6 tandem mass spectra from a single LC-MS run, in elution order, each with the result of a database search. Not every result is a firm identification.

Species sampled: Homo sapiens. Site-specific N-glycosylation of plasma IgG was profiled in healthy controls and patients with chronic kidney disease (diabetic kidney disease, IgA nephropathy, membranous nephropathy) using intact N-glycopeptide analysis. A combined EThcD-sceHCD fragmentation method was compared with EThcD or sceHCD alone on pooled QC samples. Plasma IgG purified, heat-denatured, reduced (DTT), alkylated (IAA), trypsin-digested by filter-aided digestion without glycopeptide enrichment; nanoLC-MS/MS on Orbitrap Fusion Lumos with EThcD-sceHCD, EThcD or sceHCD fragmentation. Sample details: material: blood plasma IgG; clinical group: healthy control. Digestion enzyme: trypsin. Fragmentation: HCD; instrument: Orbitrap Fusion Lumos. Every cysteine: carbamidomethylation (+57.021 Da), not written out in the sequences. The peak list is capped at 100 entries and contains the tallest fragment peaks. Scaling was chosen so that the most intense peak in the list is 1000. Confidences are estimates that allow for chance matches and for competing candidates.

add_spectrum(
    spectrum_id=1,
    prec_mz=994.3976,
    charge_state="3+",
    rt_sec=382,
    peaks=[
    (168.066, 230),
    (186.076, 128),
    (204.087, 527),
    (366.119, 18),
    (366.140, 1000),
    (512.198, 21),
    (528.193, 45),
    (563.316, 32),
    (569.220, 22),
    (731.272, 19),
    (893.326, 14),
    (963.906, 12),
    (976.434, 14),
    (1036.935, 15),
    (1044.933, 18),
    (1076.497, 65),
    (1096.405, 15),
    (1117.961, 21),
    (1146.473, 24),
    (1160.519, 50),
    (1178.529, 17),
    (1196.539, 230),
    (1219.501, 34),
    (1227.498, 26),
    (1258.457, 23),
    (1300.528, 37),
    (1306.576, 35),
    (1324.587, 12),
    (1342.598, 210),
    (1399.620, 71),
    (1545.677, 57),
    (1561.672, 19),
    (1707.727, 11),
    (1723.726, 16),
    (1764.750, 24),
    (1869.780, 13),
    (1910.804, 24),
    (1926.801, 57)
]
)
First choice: unknown

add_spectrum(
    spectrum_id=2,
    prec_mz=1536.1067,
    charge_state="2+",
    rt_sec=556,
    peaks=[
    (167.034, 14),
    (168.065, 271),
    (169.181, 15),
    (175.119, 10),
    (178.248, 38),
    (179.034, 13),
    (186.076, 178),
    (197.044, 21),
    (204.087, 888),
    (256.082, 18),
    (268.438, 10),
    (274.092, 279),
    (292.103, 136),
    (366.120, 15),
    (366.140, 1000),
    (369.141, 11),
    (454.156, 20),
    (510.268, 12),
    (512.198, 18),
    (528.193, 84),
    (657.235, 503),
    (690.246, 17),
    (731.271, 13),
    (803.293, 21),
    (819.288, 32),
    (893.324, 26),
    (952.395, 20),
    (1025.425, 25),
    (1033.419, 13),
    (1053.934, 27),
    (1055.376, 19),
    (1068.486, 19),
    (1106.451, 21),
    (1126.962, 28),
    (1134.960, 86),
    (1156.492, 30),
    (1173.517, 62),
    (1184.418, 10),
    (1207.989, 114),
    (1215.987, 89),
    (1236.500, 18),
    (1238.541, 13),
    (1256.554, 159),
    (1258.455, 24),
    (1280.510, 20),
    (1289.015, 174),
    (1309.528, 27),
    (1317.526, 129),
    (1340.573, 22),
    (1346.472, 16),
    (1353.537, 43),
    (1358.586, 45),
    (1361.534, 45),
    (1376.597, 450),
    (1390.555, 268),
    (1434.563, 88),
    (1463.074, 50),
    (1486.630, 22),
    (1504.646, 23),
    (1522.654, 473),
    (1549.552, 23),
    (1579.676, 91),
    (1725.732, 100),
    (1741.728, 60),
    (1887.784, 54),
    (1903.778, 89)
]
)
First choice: EEQYN(+1897.68)STFR [high]
PTMs: an N-glycan of composition HexNAc4Hex4Fuc1NeuAc1 on N5
Mass error: +2.3 ppm
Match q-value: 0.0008
What each peak is:
168.065 → oxonium HexNAc-2H2O
175.119 → y(1)
186.076 → oxonium HexNAc-H2O
204.087 → oxonium HexNAc
274.092 → oxonium NeuAc-H2O
292.103 → oxonium NeuAc
366.140 → oxonium HexHexNAc
369.141 → b(3)-H2O
510.268 → y(4)
512.198 → oxonium HexHexNAcFuc
528.193 → oxonium Hex2HexNAc
657.235 → oxonium HexHexNAcNeuAc
952.395 → Y4²⁺
1033.419 → Y5²⁺
1173.517 → Y0
1376.597 → Y1
1522.654 → Y1+Fuc
1579.676 → Y2
1725.732 → Y2+Fuc
1741.728 → Y3
1903.778 → Y4

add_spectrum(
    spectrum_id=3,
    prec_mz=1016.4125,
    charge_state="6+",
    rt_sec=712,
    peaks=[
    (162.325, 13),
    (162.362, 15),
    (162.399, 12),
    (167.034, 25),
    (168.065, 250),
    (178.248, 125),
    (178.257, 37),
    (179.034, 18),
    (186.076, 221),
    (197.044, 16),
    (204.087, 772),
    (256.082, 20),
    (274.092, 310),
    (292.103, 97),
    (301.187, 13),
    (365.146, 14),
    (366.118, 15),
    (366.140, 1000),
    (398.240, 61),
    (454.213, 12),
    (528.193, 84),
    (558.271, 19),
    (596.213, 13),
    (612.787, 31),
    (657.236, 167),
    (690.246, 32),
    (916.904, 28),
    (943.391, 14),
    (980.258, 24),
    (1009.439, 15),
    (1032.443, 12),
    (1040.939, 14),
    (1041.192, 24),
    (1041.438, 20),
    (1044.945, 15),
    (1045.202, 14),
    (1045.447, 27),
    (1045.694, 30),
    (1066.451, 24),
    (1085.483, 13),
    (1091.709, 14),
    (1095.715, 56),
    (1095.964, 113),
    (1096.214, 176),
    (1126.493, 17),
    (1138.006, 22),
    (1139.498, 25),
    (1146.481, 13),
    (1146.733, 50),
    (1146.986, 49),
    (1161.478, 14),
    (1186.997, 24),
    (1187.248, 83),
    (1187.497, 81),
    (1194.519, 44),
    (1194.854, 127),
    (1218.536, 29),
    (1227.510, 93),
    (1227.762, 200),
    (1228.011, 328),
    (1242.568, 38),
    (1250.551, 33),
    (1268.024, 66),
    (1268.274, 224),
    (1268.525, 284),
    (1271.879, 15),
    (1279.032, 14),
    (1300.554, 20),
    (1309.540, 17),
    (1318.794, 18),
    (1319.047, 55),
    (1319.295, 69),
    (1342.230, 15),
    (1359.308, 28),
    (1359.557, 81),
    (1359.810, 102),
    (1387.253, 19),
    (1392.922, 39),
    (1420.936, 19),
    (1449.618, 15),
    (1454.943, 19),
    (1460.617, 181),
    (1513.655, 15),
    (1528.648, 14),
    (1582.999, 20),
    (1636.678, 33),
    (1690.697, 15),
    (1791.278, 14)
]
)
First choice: YNSCAPACQVTCQHPEPLACPVQCVEGCHAHCPPGK carrying about 1915 Da of N-glycan of unsettled composition, taking the precursor as the M+2 isotope peak [high]
What each peak is:
168.065 → oxonium HexNAc-2H2O
186.076 → oxonium HexNAc-H2O
204.087 → oxonium HexNAc
301.187 → y(3)
365.146 → b(3)
366.140 → oxonium HexHexNAc
398.240 → y(4)
528.193 → oxonium Hex2HexNAc
558.271 → y(5)
596.213 → b(5)
916.904 → y(16)²⁺
1009.439 → y(26)³⁺
1032.443 → y(18)²⁺
1044.945 → Y0⁴⁺
1045.202 → Y0⁴⁺ M+1
1045.447 → Y0⁴⁺ M+2
1045.694 → Y0⁴⁺ M+3
1095.715 → Y1⁴⁺
1095.964 → Y1⁴⁺ M+1
1096.214 → Y1⁴⁺ M+2
1146.481 → Y2⁴⁺
1146.733 → Y2⁴⁺ M+1
1146.986 → Y2⁴⁺ M+2
1161.478 → b(30)³⁺
1186.997 → Y3⁴⁺
1187.248 → Y3⁴⁺ M+1
1187.497 → Y3⁴⁺ M+2
1194.519 → y(31)³⁺
1194.854 → y(31)³⁺ M+1
1227.510 → Y4⁴⁺
1227.762 → Y4⁴⁺ M+1
1228.011 → Y4⁴⁺ M+2
1250.551 → y(22)²⁺
1268.024 → Y5⁴⁺
1268.274 → Y5⁴⁺ M+1
1268.525 → Y5⁴⁺ M+2
1300.554 → y(34)³⁺
1392.922 → Y0³⁺
1460.617 → Y1³⁺
1513.655 → y(26)²⁺
1636.678 → y(14)
1791.278 → y(31)²⁺

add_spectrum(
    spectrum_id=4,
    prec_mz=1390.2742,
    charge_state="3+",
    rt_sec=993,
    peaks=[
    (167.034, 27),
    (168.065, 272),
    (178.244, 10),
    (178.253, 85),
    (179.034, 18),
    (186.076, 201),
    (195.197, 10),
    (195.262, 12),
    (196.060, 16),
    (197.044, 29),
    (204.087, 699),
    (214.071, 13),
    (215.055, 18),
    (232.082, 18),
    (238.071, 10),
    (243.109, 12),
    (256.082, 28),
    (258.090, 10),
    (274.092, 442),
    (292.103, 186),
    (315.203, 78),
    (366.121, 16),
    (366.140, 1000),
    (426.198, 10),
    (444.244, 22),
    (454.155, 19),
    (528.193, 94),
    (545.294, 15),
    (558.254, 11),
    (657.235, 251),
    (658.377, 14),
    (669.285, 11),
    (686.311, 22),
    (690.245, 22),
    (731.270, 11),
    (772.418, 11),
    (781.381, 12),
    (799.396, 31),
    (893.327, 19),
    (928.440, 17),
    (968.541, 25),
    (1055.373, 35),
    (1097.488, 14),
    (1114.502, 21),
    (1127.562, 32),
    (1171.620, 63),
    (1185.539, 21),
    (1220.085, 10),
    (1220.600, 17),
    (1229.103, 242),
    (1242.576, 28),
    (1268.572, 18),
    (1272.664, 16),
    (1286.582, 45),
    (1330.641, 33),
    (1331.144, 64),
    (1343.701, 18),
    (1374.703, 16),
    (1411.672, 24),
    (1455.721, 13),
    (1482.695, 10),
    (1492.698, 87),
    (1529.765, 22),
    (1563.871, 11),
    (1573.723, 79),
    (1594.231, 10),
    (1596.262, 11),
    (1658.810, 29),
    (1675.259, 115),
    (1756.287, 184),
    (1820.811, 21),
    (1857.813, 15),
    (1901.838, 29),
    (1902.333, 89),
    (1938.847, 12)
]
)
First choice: ADGTVNQIEGEATPVN(+1913.68)LTEPAK isolated at M+1 [high]
PTMs: an N-glycan of composition HexNAc4Hex5NeuAc1 on N16
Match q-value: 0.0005
What each peak is:
168.065 → oxonium HexNAc-2H2O
186.076 → oxonium HexNAc-H2O
204.087 → oxonium HexNAc
243.109 → NQ internal
274.092 → oxonium NeuAc-H2O
292.103 → oxonium NeuAc
315.203 → y(3)
366.140 → oxonium HexHexNAc
426.198 → b(5)-H2O
444.244 → y(4)
528.193 → oxonium Hex2HexNAc
545.294 → y(5)
558.254 → b(6)
657.235 → oxonium HexHexNAcNeuAc
658.377 → y(6)
669.285 → b(7)-NH3
686.311 → b(7)
772.418 → y(7)
781.381 → b(8)-H2O
799.396 → b(8)
928.440 → b(9)
968.541 → y(9)
1114.502 → b(11)
1127.562 → Y0²⁺
1185.539 → b(12)
1229.103 → Y1²⁺
1268.572 → b(13)-H2O
1286.582 → b(13)
1330.641 → Y2²⁺
1331.144 → Y2²⁺ M+1
1411.672 → Y3²⁺
1455.721 → y(14)
1482.695 → b(15)
1492.698 → Y4²⁺
1573.723 → Y5²⁺

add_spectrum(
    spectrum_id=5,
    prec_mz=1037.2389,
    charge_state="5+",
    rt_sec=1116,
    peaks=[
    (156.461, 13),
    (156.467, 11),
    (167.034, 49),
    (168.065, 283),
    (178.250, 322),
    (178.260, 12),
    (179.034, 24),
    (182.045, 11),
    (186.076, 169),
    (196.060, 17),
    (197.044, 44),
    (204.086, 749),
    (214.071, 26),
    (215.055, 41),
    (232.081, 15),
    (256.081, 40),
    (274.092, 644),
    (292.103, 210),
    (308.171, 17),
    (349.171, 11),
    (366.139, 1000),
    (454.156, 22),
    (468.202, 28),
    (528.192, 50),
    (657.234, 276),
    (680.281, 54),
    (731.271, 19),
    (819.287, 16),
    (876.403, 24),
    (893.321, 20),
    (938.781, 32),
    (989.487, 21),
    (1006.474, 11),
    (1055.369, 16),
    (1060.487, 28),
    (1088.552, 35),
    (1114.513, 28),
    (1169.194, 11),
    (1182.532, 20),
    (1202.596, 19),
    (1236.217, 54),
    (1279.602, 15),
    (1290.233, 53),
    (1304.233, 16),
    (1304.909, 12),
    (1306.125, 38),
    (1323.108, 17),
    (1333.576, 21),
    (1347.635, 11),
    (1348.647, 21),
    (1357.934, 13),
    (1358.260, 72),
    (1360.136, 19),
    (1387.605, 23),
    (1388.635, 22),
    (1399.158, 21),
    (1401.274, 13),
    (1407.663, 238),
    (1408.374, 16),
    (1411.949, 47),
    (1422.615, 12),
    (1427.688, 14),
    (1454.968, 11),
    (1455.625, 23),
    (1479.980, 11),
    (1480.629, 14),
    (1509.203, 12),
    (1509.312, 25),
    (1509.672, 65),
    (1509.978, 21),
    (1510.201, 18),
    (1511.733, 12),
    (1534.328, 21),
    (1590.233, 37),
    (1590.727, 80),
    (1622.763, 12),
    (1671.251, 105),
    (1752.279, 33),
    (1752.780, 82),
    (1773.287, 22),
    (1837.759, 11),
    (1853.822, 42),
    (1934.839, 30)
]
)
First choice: LGHCPDPVLVNGEFSSSGPVN(+2569.90)VSDK isolated at M+1 [high]
PTMs: an N-glycan of composition HexNAc5Hex6NeuAc2 on N21
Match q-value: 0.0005
What each peak is:
168.065 → oxonium HexNAc-2H2O
186.076 → oxonium HexNAc-H2O
204.086 → oxonium HexNAc
274.092 → oxonium NeuAc-H2O
292.103 → oxonium NeuAc
308.171 → b(3)
349.171 → y(3)
366.139 → oxonium HexHexNAc
468.202 → b(4)
528.192 → oxonium Hex2HexNAc
657.234 → oxonium HexHexNAcNeuAc
680.281 → b(6)
876.403 → b(8)
938.781 → Y1³⁺
989.487 → b(9)
1006.474 → Y2³⁺
1060.487 → Y3³⁺
1088.552 → b(10)
1114.513 → Y4³⁺
1202.596 → b(11)
1306.125 → Y0²⁺
1407.663 → Y1²⁺
1509.203 → Y2²⁺
1590.233 → Y3²⁺
1590.727 → Y3²⁺ M+1
1622.763 → b(15)
1671.251 → Y4²⁺
1752.279 → Y5²⁺
1752.780 → Y5²⁺ M+1

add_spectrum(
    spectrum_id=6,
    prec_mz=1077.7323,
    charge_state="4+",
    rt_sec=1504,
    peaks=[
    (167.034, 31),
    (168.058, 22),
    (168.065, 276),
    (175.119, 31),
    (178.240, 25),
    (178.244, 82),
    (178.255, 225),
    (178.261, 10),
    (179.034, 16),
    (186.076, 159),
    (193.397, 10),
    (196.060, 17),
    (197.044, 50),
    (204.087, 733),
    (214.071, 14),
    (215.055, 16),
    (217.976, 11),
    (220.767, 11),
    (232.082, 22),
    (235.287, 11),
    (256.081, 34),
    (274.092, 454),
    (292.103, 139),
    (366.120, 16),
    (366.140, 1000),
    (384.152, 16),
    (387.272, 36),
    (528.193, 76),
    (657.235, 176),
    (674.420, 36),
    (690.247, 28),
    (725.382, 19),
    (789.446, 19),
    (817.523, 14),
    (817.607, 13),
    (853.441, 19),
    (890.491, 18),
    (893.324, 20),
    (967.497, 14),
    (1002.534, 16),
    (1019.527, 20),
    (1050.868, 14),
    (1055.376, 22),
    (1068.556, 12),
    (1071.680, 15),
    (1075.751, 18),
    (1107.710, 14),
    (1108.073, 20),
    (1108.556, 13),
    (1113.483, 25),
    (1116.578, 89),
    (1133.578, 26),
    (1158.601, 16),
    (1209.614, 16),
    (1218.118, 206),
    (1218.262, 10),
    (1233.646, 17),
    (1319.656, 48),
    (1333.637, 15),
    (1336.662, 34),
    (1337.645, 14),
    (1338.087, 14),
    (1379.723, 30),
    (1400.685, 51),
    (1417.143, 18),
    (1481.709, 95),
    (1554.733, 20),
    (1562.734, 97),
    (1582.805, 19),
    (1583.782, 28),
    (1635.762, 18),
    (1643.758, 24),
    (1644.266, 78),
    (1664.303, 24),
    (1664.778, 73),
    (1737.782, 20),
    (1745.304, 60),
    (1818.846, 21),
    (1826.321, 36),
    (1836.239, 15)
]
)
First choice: LDAPTNLQFVN(+2075.73)ETDSTVLVR [high]
PTMs: an N-glycan of composition HexNAc4Hex6NeuAc1 on N11
Mass error: +6.2 ppm
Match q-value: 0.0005
What each peak is:
168.065 → oxonium HexNAc-2H2O
175.119 → y(1)
186.076 → oxonium HexNAc-H2O
204.087 → oxonium HexNAc
274.092 → oxonium NeuAc-H2O
292.103 → oxonium NeuAc
366.140 → oxonium HexHexNAc
387.272 → y(3)
528.193 → oxonium Hex2HexNAc
657.235 → oxonium HexHexNAcNeuAc
674.420 → y(6)
725.382 → b(7)
789.446 → y(7)
853.441 → b(8)
890.491 → y(8)
1002.534 → y(18)²⁺
1019.527 → y(9)
1116.578 → Y0²⁺
1133.578 → y(10)
1218.118 → Y1²⁺
1319.656 → Y2²⁺
1379.723 → y(12)
1400.685 → Y3²⁺
1481.709 → Y4²⁺
1562.734 → Y5²⁺